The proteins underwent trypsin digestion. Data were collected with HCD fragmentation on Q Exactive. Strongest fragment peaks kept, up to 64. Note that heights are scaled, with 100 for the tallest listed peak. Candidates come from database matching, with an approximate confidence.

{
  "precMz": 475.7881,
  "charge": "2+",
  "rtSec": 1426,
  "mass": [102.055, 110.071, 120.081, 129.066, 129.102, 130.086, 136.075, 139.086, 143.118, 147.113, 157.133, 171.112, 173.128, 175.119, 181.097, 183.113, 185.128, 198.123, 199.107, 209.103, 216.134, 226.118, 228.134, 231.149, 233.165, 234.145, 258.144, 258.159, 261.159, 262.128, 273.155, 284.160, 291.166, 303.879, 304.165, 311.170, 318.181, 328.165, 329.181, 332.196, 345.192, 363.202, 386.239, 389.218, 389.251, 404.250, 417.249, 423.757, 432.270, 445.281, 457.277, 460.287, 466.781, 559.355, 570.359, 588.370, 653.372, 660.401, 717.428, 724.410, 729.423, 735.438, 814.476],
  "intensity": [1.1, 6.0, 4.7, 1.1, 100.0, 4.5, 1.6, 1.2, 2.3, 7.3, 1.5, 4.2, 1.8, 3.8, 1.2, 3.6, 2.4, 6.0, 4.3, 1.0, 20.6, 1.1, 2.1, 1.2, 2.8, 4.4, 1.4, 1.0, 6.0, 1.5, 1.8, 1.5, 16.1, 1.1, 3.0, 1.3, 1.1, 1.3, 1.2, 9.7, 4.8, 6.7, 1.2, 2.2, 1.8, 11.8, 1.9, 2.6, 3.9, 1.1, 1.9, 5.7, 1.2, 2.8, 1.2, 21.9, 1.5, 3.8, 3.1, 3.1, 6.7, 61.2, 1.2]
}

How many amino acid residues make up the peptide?
Residue count: 9.

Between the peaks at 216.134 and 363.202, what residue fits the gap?
Delta = 147.068; match: phenylalanine (F) (residue mass 147.068).

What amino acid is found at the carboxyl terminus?
K, lysine.

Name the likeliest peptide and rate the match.
SKFLALGSK
Certainty: firm

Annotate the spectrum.
129.102 [y1-H2O+], 735.438 [y7+], 588.370 [y6+], 216.134 [b2+], 291.166 [y3+], 404.250 [y4+], 332.196 [int FLA], 147.113 [y1+], 363.202 [b3+], 261.159 [int FL], 198.123 [b2-H2O+], 460.287 [int KFLA], 345.192 [b3-H2O+], 120.081 [imm. F], 130.086 [y1-NH3+], 234.145 [y2+], 199.107 [b2-NH3+], 171.112 [int LG], 432.270 [y8++], 660.401 [b6+], 717.428 [b7+], 233.165 [int FL-CO], 423.757 [y8-NH3++], 185.128 [int LA], 143.118 [int LG-CO], 457.277 [y5-H2O+], 273.155 [y3-H2O+], 389.251 [int KFL], 157.133 [int LA-CO], 258.144 [int LGS], 466.781 [precursor-H2O++], 386.239 [y4-H2O+], 329.181 [int ALGS], 570.359 [y6-H2O+], 445.281 [int FLAL]

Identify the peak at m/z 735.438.
The peak at m/z 735.438 belongs to y7+, i.e. the last 7 residues (FLALGSK), charge 1+.

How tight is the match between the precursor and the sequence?
Against the calculated m/z of 475.7871, the error is +2.1 ppm.

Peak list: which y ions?
y1, y2, y3, y4, y6, y7 and y8.

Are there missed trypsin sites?
1 in total, after K2.